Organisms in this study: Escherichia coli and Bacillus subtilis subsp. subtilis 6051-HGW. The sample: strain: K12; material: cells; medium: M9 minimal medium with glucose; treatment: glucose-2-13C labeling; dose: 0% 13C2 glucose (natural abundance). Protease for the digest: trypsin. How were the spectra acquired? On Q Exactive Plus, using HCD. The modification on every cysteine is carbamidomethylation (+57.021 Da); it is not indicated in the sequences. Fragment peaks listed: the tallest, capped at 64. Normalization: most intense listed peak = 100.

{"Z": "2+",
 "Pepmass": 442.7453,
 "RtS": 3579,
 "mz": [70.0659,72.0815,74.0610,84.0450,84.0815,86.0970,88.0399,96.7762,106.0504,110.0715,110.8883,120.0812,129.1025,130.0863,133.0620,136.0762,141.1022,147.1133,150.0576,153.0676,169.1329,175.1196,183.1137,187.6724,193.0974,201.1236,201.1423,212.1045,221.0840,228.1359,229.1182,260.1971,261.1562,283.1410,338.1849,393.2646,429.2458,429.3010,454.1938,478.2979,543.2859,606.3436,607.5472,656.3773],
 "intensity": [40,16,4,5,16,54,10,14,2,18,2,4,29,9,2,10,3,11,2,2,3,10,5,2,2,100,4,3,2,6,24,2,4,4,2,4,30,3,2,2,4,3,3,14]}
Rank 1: DILNPANK
Estimated confidence: firm, 99%
Lower-ranked matches: none found
Mods: none; Chemical formula: C38H65N11O13; Calculated mass: 883.4763 Da; Matched intensity: 73%; Bond coverage: 5 of 7; Observed mass: 883.476 Da
Peak assignments: 147.1133 y1, 261.1562 y2, 429.2458 y4, 543.2859 y5, 656.3773 y6, 229.1182 b2, 129.1025 y1-H2O, 130.0863 y1-NH3, 88.0399 a1, 201.1236 a2, 212.1045 int(NP), 228.1359 int(LN), 283.1410 int(NPA), 70.0659 P immonium, 84.0815 K-NH3 immonium, 86.0970 L/I immonium